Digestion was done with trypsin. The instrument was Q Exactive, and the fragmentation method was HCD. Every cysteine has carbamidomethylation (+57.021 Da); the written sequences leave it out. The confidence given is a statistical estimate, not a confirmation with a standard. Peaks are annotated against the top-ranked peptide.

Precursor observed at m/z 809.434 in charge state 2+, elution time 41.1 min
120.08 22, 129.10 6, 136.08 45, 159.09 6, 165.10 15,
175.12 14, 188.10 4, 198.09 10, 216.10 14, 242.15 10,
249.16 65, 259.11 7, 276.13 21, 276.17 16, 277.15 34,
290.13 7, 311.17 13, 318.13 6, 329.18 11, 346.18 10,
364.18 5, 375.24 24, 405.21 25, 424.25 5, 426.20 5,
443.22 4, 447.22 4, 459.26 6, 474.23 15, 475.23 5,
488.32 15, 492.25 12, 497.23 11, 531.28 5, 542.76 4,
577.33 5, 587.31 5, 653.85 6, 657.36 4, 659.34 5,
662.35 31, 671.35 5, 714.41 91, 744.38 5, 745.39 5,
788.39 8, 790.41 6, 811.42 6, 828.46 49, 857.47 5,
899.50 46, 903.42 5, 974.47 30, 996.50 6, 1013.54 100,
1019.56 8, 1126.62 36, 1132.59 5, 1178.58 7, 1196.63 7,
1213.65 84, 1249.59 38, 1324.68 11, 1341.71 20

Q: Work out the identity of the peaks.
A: 175.12 is y1 +R | 276.17 is y2 +T | 375.24 is y3 +V | 488.32 is y4 +I | 714.41 is y6 +PE | 828.46 is y7 +N | 899.50 is y8 +A | 1013.54 is y9 +N | 1126.62 is y10 +L | 1213.65 is y11 +S | 1341.71 is y12 +Q | 671.35 is y12++ | 277.15 is b2 +YL | 405.21 is b3 +Q | 492.25 is b4 +S | 790.41 is b7 +LNA | 996.50 is y9-NH3 | 1196.63 is y11-NH3 | 662.35 is y12-H2O++ | 474.23 is b4-H2O | 587.31 is b5-H2O | 1324.68 is b12-H2O | 249.16 is a2 | 188.10 is int. QS-CO | 198.09 is int. QS-H2O | 216.10 is int. QS | 242.15 is int. LQ | 311.17 is int. LQS-H2O | 329.18 is int. LQS | 136.08 is Imm-Y

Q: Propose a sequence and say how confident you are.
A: YLQSLNANPEIVTR
Certainty: confident

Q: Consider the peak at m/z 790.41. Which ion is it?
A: m/z 790.41 represents b7, namely the first 7 residues (YLQSLNA), charge 1+.

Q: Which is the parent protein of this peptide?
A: Galactokinase (PSYICH_LOCUS10399, A0A9P0GC15), residues 270 to 283.